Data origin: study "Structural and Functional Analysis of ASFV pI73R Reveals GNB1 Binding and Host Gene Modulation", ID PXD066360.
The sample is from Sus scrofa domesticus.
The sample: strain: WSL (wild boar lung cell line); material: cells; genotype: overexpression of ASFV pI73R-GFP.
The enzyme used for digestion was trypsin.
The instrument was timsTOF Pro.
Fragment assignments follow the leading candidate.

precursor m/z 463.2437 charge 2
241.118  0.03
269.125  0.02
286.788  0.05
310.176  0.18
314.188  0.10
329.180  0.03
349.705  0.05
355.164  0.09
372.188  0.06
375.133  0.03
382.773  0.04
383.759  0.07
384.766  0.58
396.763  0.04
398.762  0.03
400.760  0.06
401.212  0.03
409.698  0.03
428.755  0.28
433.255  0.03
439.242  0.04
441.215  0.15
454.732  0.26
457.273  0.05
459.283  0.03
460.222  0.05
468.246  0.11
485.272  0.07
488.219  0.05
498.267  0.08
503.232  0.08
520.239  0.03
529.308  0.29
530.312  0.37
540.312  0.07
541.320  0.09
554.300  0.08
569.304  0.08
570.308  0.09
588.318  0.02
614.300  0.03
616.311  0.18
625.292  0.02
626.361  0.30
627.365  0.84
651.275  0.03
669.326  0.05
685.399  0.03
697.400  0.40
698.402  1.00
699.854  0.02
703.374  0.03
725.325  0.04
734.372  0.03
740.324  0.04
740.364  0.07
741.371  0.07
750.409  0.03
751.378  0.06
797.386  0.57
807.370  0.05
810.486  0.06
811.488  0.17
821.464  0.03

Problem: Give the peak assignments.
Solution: y2 at 310.176, y3 at 441.215, y4 at 554.300, y5 at 669.326, y6 at 740.364, y7 at 797.386, b4 at 372.188, b5 at 485.272, b6 at 616.311, b4-NH3 at 355.164, b5-NH3 at 468.246, a5 at 457.273, a6 at 588.318, prec-NH3 2+ at 454.732

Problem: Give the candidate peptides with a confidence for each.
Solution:
1. KGADIMYK, 99%

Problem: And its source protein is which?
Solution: ADP/ATP translocase 3 (SLC25A6, Q6QRN9), residues 245 to 252 (other genes whose proteins hold it: 3).